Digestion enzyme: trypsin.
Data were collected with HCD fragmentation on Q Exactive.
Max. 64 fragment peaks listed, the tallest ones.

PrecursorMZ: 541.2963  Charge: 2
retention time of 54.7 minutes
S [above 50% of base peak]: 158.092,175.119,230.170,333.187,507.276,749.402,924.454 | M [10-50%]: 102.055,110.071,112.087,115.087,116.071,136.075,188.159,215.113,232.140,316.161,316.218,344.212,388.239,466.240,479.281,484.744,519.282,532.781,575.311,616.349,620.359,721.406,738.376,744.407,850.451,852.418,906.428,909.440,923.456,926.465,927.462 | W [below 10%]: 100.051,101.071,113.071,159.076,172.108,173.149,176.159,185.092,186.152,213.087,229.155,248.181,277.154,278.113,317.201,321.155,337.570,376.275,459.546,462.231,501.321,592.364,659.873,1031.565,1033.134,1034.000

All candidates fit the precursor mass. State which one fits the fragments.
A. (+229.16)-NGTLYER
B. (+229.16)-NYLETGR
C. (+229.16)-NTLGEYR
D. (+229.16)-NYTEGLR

Candidate B, (+229.16)-NYLETGR. The b and y ion matches total 3 for A, 11 for B, 4 for C and 5 for D.

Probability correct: 99%
Matched peaks: y1 = 175.119, y2 = 232.140, y3 = 333.187, y4 = 462.231, y5 = 575.311, y6 = 738.376, b1 = 344.212, b2 = 507.276, b3 = 620.359, b4 = 749.402, b5 = 850.451, y1-17 = 158.092, y2-17 = 215.113, y3-17 = 316.161, a1 = 316.218, a2 = 479.281, a3 = 592.364, a4 = 721.406, precursor-17(2+) = 532.781, int. TG = 159.076, int. YL = 277.154, imm E = 102.055, imm R-17 = 112.087, imm Y = 136.075, intact tag = 230.170